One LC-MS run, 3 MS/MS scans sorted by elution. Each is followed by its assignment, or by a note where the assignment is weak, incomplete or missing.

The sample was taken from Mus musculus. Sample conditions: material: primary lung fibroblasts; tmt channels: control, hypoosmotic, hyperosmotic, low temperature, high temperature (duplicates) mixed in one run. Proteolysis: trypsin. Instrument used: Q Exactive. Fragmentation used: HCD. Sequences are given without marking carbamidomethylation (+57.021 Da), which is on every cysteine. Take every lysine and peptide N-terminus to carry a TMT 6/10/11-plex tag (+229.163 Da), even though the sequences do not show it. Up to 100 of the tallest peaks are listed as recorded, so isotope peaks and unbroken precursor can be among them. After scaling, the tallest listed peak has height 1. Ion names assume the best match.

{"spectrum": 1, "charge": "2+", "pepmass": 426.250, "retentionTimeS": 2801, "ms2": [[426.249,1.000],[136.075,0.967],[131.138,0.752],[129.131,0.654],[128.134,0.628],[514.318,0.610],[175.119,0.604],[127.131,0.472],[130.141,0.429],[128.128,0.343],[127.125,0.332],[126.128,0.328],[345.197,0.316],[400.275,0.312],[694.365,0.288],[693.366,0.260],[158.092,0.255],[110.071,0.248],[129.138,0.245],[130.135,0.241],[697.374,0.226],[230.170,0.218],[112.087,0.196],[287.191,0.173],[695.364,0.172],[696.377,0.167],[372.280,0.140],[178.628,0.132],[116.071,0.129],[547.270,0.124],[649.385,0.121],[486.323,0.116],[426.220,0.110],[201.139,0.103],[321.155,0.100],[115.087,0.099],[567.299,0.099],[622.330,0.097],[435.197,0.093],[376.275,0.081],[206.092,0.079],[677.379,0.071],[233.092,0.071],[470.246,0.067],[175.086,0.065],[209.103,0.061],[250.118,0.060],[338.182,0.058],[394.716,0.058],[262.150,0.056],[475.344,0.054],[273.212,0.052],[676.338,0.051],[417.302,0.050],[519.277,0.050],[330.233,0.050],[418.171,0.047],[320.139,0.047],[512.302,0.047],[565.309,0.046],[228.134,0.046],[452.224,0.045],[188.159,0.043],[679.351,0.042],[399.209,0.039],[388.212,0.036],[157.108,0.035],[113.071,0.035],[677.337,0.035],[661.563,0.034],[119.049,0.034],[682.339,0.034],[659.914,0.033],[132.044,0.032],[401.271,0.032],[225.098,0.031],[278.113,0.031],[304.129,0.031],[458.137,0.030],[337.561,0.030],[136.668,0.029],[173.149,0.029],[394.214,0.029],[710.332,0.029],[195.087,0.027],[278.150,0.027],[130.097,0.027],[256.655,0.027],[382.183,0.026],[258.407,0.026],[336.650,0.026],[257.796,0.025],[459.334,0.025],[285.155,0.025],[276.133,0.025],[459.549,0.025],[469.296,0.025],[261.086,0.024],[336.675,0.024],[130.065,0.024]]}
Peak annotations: no assignments
Proposed peptides: unidentified

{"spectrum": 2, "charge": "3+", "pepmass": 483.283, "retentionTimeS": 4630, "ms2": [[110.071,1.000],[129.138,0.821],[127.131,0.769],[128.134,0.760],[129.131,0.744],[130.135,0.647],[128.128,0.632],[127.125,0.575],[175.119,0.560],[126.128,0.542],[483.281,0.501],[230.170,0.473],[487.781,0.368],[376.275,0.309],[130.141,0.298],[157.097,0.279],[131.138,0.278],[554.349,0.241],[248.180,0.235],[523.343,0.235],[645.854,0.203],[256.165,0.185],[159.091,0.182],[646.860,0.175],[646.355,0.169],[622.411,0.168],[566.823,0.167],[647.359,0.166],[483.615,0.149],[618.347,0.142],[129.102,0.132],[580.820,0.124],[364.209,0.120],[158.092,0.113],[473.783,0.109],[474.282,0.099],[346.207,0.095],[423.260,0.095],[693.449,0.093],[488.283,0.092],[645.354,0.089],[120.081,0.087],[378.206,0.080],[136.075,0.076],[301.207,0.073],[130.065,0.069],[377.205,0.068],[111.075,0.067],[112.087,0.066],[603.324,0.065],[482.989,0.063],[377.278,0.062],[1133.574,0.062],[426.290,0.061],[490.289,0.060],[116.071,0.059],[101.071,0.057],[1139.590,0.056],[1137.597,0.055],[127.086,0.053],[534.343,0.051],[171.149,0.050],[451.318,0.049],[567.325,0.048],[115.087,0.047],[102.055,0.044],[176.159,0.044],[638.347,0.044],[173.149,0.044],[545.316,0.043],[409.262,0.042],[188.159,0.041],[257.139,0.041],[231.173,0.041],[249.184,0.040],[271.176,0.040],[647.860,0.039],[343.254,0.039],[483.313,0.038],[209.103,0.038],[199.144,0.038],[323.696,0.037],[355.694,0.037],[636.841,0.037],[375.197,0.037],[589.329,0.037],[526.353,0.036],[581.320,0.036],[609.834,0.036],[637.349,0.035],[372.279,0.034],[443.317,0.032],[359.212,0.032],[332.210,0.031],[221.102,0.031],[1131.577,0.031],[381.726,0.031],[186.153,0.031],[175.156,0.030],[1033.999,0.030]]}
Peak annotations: 175.119: y1; 603.324: y4; 545.316: y6²⁺; 359.212: b1; 423.260: b3²⁺; 487.781: b4²⁺; 580.820: b5²⁺; 158.092: y1-NH3; 271.176: y2-NH3; 483.281: precursor³⁺; 102.055: immonium E; 112.087: immonium R-NH3; 159.091: immonium W; 230.170: intact tag; 126.128: tag reporter; 127.125: tag reporter; 127.131: tag reporter; 128.128: tag reporter; 128.134: tag reporter; 129.131: tag reporter; 129.138: tag reporter; 130.135: tag reporter; 130.141: tag reporter; 131.138: tag reporter; 231.173: intact tag+i; 483.615: precursor³⁺+i; 488.283: b4²⁺+i; 581.320: b5²⁺+i
Proposed peptides: {"EKEEWLR": 0.50, "M(ox)IQHAVFK": 0.10}
More than one peptide fits the precursor and some of the fragments.

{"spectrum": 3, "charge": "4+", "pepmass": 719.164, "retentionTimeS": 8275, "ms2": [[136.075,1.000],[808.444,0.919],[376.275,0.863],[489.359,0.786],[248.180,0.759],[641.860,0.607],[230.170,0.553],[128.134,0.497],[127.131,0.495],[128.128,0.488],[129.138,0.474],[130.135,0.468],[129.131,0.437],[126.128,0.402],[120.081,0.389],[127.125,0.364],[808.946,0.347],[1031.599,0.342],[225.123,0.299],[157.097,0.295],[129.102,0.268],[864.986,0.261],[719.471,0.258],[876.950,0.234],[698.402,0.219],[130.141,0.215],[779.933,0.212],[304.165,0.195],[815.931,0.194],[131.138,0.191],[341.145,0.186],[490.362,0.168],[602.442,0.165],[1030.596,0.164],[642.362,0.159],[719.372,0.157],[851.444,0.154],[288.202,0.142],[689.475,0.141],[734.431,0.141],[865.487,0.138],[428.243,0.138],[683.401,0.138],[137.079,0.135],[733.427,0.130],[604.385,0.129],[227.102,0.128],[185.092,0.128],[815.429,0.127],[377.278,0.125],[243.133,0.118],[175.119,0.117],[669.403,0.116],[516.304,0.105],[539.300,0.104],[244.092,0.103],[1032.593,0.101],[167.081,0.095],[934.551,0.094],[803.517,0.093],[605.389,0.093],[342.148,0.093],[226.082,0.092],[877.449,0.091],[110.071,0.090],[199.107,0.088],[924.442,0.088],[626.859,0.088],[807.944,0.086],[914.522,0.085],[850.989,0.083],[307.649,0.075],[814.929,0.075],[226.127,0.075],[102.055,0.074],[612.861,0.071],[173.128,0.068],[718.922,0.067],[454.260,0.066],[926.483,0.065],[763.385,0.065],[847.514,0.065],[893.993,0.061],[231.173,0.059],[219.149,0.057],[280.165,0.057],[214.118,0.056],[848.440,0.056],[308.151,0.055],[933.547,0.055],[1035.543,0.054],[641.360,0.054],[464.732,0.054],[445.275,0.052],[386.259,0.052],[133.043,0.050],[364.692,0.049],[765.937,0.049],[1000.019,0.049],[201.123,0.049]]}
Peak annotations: no assignments
Proposed peptides: unknown